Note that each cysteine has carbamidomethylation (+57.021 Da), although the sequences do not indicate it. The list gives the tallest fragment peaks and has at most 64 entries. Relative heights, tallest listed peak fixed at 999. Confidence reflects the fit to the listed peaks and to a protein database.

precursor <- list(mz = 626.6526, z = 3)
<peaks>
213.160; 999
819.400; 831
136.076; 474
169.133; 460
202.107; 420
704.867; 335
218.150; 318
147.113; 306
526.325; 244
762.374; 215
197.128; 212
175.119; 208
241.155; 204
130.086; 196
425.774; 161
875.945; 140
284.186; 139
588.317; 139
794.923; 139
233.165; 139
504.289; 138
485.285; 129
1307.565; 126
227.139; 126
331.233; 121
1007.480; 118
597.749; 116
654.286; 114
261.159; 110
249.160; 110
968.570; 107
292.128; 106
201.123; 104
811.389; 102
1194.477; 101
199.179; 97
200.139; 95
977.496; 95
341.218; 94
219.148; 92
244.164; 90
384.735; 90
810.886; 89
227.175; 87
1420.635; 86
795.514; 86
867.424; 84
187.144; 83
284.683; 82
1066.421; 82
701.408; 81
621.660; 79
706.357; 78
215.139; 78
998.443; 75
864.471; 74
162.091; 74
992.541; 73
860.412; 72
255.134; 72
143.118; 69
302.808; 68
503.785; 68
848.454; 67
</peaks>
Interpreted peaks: 147.113: y1 +K; 218.150: y2 +A; 331.233: y3 +I; 704.867: y11 2+; 762.374: y12 2+ +D; 819.400: y13 2+ +N; 875.945: y14 2+ +L; 241.155: b2 +(+26.02)-TL; 130.086: y1-NH3; 200.139: y2-H2O; 201.123: y2-NH3; 810.886: y13-NH3 2+; 213.160: a2; 199.179: int(LI-CO); 227.175: int(LI); 136.076: Y immonium; 811.389: y13-NH3 2+ isotope
Call: (+26.02)-TLNDMRQEYEQLIAK - 0.80; alternatively anything else - 0.20

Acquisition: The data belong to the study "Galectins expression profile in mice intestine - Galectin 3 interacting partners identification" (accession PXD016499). Derived from Mus musculus. Sample conditions: strain: C57BL/6; material: jejunum enterocytes. Digestion enzyme: trypsin. MS/MS fragmentation: HCD.